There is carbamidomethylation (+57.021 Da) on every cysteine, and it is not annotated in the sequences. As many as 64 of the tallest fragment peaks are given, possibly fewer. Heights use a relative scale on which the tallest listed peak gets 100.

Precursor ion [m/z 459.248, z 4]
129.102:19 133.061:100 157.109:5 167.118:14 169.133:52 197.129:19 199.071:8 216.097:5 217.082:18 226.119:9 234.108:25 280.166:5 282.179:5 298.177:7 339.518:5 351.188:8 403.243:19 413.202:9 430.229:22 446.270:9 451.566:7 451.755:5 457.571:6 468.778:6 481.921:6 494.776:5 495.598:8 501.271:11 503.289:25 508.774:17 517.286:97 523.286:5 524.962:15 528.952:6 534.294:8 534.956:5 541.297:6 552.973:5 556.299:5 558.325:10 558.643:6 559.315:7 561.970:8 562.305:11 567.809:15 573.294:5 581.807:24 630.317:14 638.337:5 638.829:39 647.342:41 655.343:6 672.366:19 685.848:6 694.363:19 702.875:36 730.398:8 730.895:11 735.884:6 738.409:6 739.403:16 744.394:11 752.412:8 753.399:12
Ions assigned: 133.06: y1 | 234.11: y2 | 430.23: y4 | 558.33: y5 | 672.37: y6 | 282.18: b4²⁺ | 403.24: b6²⁺ | 517.29: b8²⁺ | 581.81: b9²⁺ | 638.83: b10²⁺ | 702.88: b11²⁺ | 501.27: b12³⁺ | 534.29: b13³⁺ | 216.10: y2-H2O | 217.08: y2-NH3 | 413.20: y4-NH3 | 541.30: y5-NH3 | 655.34: y6-NH3 | 451.76: b7-NH3²⁺ | 508.77: b8-NH3²⁺ | 573.29: b9-NH3²⁺ | 630.32: b10-NH3²⁺ | 694.36: b11-NH3²⁺ | 169.13: int PV-CO | 197.13: int PV | 280.17: int PVT-H2O | 298.18: int PVT
First choice: RHIRLENNENKPVTN
Est. probability: 0.99
Competing matches: none close
Modified residues: none; Molecular formula: C76H128N28O25; Intensity explained: 63%; Protein's organism: Homo sapiens; Observed mass: 1832.963 Da; Cleavage: one end was not made by the enzyme; Residues whose order the peaks leave open: R1-R4, L5-E6

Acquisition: Organism of origin: Homo sapiens. Recorded for this sample: strain: HEK 293T; extract: chymotrypsin digest. Cleaved with chymotrypsin. Setup: Q Exactive, HCD.